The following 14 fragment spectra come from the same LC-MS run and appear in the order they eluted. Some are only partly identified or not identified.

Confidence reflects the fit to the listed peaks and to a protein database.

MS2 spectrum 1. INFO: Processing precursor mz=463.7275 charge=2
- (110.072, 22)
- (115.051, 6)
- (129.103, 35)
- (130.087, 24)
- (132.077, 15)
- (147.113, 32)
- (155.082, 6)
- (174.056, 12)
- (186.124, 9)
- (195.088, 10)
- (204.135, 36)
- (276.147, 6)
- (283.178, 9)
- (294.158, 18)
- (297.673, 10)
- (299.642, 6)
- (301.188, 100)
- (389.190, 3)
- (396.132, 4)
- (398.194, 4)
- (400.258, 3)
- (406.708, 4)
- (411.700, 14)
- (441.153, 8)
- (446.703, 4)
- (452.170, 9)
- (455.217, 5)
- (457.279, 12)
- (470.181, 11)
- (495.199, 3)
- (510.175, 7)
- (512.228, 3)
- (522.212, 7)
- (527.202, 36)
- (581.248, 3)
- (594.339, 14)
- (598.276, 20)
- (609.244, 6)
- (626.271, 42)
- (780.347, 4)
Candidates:
1. NW(diox)HGVPGK - probable, 90%
Interpreted peaks: 110.07 immonium H, 129.10 y1-H2O, 130.09 y1-NH3, 147.11 y1, 155.08 int(PG), 186.12 y2-H2O, 195.09 int(HG), 204.14 y2, 283.18 y3-H2O, 294.16 int(HGV), 297.67 y6^2+, 301.19 y3, 398.19 y7-NH3^2+, 400.26 y4, 406.71 y7^2+, 452.17 b3-H2O, 455.22 precursor-NH3^2+, 457.28 y5, 470.18 b3, 510.18 b4-NH3, 512.23 int(W(diox)HGV), 527.20 b4, 594.34 y6, 598.28 a5, 609.24 b5-NH3, 626.27 b5, 780.35 b7

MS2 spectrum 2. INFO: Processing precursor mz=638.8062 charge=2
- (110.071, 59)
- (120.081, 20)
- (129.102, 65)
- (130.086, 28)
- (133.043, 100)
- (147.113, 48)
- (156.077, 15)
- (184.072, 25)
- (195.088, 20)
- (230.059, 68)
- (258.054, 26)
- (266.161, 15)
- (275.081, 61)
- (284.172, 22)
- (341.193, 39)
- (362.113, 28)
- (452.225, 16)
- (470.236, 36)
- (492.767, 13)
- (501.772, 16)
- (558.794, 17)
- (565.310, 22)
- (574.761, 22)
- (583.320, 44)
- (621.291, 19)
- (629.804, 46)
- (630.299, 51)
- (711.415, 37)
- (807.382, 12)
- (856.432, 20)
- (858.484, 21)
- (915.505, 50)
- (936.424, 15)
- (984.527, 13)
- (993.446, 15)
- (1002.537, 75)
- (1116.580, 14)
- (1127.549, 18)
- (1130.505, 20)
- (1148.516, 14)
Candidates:
1. C(cam)NSGFKIEGHK - secure, 99%
Interpreted peaks: 110.07 immonium H, 120.08 immonium F, 129.10 y1-H2O, 130.09 y1-NH3, 133.04 a1, 147.11 y1, 195.09 int(GH), 258.05 b2-NH3, 266.16 y2-H2O, 275.08 b2, 284.17 y2, 341.19 y3, 362.11 b3, 452.23 y4-H2O, 470.24 y4, 492.77 y9-H2O^2+, 501.77 y9^2+, 558.79 y10^2+, 565.31 y5-H2O, 583.32 y5, 629.80 precursor-H2O^2+, 630.30 precursor-NH3^2+, 711.42 y6, 807.38 b7, 858.48 y7, 915.51 y8, 936.42 b8, 984.53 y9-H2O, 993.45 b9, 1002.54 y9, 1116.58 y10, 1130.51 b10

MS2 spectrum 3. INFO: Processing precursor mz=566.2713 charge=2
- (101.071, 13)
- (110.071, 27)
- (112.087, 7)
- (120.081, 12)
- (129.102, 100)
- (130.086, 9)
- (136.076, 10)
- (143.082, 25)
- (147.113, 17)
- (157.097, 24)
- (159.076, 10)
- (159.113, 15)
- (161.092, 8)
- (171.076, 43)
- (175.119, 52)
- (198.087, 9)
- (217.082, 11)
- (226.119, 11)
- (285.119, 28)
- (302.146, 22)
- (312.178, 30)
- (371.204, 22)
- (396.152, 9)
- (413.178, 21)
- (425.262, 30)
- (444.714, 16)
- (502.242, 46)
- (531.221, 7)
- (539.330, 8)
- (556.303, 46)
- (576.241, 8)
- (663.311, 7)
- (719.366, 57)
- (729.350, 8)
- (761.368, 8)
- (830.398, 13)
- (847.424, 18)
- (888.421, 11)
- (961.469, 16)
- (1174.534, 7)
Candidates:
1. (+26)-SGNQYMLHR - probable, 85%
2. other - outside chance, 15%
Interpreted peaks: 101.07 immonium Q, 110.07 immonium H, 112.09 immonium R-NH3, 136.08 immonium Y, 143.08 a2, 171.08 b2, 175.12 y1, 285.12 b3, 312.18 y2, 396.15 b4-NH3, 413.18 b4, 425.26 y3, 556.30 y4, 576.24 b5, 719.37 y5, 830.40 y6-NH3, 847.42 y6, 961.47 y7

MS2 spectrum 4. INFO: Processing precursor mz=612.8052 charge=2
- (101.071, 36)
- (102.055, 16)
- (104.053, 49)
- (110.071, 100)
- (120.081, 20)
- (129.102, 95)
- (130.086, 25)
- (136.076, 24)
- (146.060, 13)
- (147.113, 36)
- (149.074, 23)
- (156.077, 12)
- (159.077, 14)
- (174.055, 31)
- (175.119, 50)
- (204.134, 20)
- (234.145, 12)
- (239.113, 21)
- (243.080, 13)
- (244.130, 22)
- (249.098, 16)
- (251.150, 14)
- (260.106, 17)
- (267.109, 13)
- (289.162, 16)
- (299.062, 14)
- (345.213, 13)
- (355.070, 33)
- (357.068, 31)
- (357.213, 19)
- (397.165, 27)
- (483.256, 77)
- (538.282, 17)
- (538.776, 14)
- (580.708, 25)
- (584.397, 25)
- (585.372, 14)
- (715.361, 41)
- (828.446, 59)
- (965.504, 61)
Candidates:
1. MQHLEQTLN(-nh3)K - favoured, 70%
2. other - outside chance, 30%
Interpreted peaks: 101.07 immonium Q, 102.06 immonium E, 104.05 immonium M, 110.07 immonium H, 129.10 y1-H2O, 130.09 y1-NH3, 147.11 y1, 243.08 b2-NH3, 244.13 y2, 251.15 int(HL), 260.11 b2, 357.21 y3, 397.17 b3, 483.26 y8^2+, 538.28 y9-H2O^2+, 538.78 y9-NH3^2+, 715.36 y6, 828.45 y7, 965.50 y8

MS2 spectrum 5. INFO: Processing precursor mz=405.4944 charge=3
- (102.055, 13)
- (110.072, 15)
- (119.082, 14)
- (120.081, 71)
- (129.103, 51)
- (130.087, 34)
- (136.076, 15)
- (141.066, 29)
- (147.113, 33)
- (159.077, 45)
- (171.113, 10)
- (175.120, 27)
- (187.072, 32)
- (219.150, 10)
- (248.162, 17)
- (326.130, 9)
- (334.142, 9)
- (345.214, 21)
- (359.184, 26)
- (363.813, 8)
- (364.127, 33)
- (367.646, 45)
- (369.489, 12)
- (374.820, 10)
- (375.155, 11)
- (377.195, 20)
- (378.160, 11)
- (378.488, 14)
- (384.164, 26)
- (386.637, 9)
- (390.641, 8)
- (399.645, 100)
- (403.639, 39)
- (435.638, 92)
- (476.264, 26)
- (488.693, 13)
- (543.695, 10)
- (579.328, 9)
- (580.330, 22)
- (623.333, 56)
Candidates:
1. M(ox)YYSGVDPTK, carrying a calcium ion in place of two protons (+37.947 Da) at an undetermined site - outside chance, 35%
2. other - favoured, 65%
Interpreted peaks: 129.10 y1-H2O, 130.09 y1-NH3, 136.08 immonium Y, 147.11 y1, 248.16 y2, 345.21 y3, 384.16 precursor-CH4SO^3+

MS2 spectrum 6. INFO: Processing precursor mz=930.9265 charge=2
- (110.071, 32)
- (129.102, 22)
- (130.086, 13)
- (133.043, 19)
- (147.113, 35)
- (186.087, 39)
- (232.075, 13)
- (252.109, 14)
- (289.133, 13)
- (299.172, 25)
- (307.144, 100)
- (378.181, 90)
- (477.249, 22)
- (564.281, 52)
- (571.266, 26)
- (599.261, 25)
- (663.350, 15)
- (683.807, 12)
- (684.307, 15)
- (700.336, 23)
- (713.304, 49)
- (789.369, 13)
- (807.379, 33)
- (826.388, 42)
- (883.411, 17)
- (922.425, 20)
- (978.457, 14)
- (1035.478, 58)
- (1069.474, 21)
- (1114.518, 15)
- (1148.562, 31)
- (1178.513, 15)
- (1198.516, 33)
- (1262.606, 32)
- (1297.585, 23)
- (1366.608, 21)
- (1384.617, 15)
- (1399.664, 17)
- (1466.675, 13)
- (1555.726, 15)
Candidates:
1. ANLM(diox)HNLGGEEVSVAC(cam)K - probable, 90%
Interpreted peaks: 110.07 immonium H, 129.10 y1-H2O, 130.09 y1-NH3, 133.04 immonium C(cam), 147.11 y1, 186.09 b2, 232.08 int(AC(cam)), 252.11 int(HN), 289.13 y2-H2O, 299.17 b3, 307.14 y2, 378.18 y3, 477.25 y4, 564.28 y5, 571.27 a5, 599.26 b5, 663.35 y6, 683.81 b13-H2O^2+, 684.31 b13-H2O^2+ 13C, 700.34 y13^2+, 713.30 b6, 826.39 b7, 883.41 b8, 922.43 precursor-NH3^2+, 978.46 y9, 1035.48 y10, 1069.47 b10, 1148.56 y11, 1198.52 b11, 1262.61 y12, 1297.59 b12, 1366.61 b13-H2O, 1384.62 b13, 1399.66 y13

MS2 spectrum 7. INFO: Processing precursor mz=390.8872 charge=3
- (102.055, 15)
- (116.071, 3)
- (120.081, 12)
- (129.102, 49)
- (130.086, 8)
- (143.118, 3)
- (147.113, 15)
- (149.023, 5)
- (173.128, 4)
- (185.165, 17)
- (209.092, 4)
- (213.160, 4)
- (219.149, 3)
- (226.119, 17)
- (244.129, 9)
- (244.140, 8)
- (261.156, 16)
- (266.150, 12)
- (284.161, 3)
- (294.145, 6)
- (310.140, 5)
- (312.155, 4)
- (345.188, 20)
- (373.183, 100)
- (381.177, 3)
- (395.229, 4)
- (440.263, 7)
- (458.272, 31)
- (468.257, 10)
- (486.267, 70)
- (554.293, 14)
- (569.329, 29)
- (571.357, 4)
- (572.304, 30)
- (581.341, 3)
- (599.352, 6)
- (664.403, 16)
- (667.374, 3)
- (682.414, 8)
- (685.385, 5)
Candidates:
1. RSELLES(-h2o)LNK - uncertain, 50%
2. RSELLE(-h2o)SLNK - outside chance, 35%
The doubt is over which residue is modified.
Interpreted peaks (best match): 102.06 immonium E, 129.10 y1-H2O, 130.09 y1-NH3, 147.11 y1, 244.13 y2-NH3, 244.14 b2, 261.16 y2, 294.15 int(LES(-h2o)-H2O), 312.16 int(LES(-h2o)), 345.19 a3, 373.18 b3, 458.27 a4, 468.26 b4-H2O, 486.27 b4, 554.29 y5-H2O, 571.36 a5, 572.30 y5, 581.34 b5-H2O, 599.35 b5, 667.37 y6-H2O, 685.39 y6

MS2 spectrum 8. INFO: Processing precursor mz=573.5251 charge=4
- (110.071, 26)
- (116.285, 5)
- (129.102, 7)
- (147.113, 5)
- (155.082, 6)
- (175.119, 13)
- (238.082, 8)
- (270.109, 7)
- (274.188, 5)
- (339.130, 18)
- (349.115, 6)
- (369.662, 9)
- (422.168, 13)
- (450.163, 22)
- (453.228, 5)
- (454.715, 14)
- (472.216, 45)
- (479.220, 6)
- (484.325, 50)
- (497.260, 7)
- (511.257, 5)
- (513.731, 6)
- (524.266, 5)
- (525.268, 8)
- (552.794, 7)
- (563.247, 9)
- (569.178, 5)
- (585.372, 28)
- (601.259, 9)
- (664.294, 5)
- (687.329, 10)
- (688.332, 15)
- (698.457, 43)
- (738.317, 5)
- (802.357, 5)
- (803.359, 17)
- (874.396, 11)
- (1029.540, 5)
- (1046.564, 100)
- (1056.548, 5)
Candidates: unknown

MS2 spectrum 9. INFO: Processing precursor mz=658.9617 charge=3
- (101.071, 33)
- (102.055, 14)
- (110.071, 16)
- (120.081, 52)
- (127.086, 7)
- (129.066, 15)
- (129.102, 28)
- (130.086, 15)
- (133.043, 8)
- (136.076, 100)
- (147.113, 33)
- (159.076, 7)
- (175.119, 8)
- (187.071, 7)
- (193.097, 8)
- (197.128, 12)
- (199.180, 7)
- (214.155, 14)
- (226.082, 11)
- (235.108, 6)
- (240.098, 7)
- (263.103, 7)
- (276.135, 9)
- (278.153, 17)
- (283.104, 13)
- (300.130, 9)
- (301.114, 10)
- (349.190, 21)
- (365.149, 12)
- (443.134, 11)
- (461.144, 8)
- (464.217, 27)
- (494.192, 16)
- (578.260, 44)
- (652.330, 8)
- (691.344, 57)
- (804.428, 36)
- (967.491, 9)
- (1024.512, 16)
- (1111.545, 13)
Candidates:
1. ENGC(cam)FQQSGYLLNN(deam)AMK - probable, 95%
Interpreted peaks: 101.07 immonium Q, 102.06 a1, 120.08 immonium F, 129.10 y1-H2O, 130.09 y1-NH3, 133.04 immonium C(cam), 136.08 immonium Y, 147.11 y1, 159.08 int(N(deam)A-CO), 187.07 int(N(deam)A), 226.08 b2-H2O, 276.14 int(FQ), 278.15 y2, 283.10 b3-H2O, 301.11 b3, 349.19 y3, 443.13 b4-H2O, 461.14 b4, 464.22 y4, 578.26 y5, 691.34 y6, 804.43 y7, 967.49 y8, 1024.51 y9, 1111.55 y10

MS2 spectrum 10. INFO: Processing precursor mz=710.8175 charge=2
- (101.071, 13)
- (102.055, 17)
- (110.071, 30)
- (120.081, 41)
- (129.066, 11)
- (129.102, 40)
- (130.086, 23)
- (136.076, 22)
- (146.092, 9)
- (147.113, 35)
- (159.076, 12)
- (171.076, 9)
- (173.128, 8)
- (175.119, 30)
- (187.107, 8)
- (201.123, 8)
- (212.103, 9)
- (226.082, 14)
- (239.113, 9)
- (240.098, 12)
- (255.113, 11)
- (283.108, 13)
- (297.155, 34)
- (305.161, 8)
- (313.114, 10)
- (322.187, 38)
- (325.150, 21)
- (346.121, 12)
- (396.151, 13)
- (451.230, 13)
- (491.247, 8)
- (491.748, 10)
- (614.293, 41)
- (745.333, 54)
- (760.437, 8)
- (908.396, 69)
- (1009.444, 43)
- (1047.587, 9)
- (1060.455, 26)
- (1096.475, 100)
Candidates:
1. D(-h2o)AGVSTYMYEFR - probable, 85%
2. other - outside chance, 15%
Interpreted peaks: 101.07 int(AG-CO), 102.06 immonium E, 120.08 immonium F, 129.07 int(AG), 136.08 immonium Y, 175.12 y1, 187.11 int(VS), 226.08 b3, 297.16 a4, 305.16 y2-NH3, 322.19 y2, 325.15 b4, 451.23 y3, 614.29 y4, 745.33 y5, 908.40 y6, 1009.44 y7, 1096.48 y8

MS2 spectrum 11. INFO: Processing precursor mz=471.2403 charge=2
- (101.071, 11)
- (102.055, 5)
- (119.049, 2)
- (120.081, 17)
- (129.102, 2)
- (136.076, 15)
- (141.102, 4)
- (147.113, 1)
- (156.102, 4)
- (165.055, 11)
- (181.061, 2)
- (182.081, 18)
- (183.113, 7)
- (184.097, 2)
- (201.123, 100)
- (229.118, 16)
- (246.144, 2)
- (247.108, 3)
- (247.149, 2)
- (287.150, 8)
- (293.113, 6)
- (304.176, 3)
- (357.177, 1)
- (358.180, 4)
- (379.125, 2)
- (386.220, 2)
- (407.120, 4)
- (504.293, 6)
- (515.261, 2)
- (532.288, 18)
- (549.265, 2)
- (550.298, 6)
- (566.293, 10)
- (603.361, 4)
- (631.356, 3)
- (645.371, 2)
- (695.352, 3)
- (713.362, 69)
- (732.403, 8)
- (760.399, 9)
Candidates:
1. DLFRVEY - secure, 99%
Interpreted peaks: 102.06 immonium E, 120.08 immonium F, 136.08 immonium Y, 182.08 y1, 201.12 a2, 229.12 b2, 293.11 y2-H2O, 304.18 int(FR), 358.18 b3-H2O, 504.29 a4, 515.26 b4-NH3, 532.29 b4, 549.27 y4-NH3, 566.29 y4, 603.36 a5, 631.36 b5, 695.35 y5-H2O, 713.36 y5, 732.40 a6, 760.40 b6

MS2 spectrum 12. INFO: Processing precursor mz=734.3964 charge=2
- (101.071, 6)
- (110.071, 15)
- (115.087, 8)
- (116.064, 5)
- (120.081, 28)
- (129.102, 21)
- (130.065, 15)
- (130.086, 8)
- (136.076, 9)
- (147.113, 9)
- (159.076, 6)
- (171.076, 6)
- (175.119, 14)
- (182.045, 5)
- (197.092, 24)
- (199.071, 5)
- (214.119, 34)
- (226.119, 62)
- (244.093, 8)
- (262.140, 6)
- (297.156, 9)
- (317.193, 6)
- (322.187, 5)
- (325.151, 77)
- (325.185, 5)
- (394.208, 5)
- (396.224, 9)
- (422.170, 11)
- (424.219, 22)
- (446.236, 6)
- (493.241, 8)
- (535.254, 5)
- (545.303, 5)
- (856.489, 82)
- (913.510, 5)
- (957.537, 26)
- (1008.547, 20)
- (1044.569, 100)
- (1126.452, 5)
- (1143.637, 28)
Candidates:
1. (fo)-APQVSTPTLVEAAR - probable, 85%
2. other - outside chance, 15%
Interpreted peaks: 101.07 immonium Q, 175.12 y1, 197.09 b2, 226.12 int(PQ), 297.16 a3, 317.19 y3, 325.15 b3, 325.19 int(PQV), 396.22 a4, 424.22 b4, 446.24 y4, 493.24 b5-H2O, 545.30 y5, 856.49 y8, 957.54 y9, 1044.57 y10, 1143.64 y11

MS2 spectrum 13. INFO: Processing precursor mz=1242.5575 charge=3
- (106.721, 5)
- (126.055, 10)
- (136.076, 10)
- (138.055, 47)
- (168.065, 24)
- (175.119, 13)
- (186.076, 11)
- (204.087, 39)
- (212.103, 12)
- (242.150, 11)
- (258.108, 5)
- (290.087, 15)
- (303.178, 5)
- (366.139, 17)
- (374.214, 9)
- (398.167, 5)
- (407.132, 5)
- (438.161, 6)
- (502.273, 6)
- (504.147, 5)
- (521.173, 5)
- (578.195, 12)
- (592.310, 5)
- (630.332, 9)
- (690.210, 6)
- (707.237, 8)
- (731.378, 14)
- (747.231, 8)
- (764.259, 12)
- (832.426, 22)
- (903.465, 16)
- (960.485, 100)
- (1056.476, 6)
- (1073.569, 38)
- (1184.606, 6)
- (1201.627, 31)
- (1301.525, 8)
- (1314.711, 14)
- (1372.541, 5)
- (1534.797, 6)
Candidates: no peptide assigned

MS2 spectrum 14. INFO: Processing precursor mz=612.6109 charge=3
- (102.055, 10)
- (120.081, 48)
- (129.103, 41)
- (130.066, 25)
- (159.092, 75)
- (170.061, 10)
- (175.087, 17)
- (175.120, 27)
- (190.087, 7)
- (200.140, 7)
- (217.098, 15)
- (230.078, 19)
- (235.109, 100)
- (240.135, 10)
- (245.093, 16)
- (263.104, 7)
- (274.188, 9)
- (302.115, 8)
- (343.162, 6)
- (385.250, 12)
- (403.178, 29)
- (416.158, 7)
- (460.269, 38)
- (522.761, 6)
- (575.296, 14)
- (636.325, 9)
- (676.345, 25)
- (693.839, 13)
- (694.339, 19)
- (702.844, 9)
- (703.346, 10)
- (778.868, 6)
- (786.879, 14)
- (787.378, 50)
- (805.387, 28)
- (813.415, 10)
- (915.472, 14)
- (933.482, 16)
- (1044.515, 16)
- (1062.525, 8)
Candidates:
1. DFWDN(-nh3)LEKETDWVR - favoured, 70%
2. other - outside chance, 30%
Interpreted peaks: 102.06 immonium E, 120.08 immonium F, 159.09 immonium W, 175.12 y1, 235.11 a2, 245.09 b2-H2O, 263.10 b2, 274.19 y2, 302.12 int(WD), 460.27 y3, 522.76 y8-H2O^2+, 575.30 y4, 676.35 y5, 787.38 y12^2+, 805.39 y6, 915.47 y7-H2O, 933.48 y7, 1044.52 y8-H2O, 1062.53 y8

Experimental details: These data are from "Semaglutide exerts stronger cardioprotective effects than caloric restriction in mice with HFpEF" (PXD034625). Source species: Mus musculus. Aged female mice were fed a high-fat diet with angiotensin II infusion to model HFpEF, then treated with semaglutide, vehicle or pair feeding, and compared with chow controls. Left ventricle and plasma proteomes were measured. Proteins from plasma digested with trypsin, peptides fractionated offline (Dionex Ultimate 3000), separated by Easy-nLC 1200 and measured on Orbitrap Exploris 480 or Q Exactive HF; DDA library runs, DIA for samples. Proteins were cut into peptides with trypsin. Fragmentation = HCD.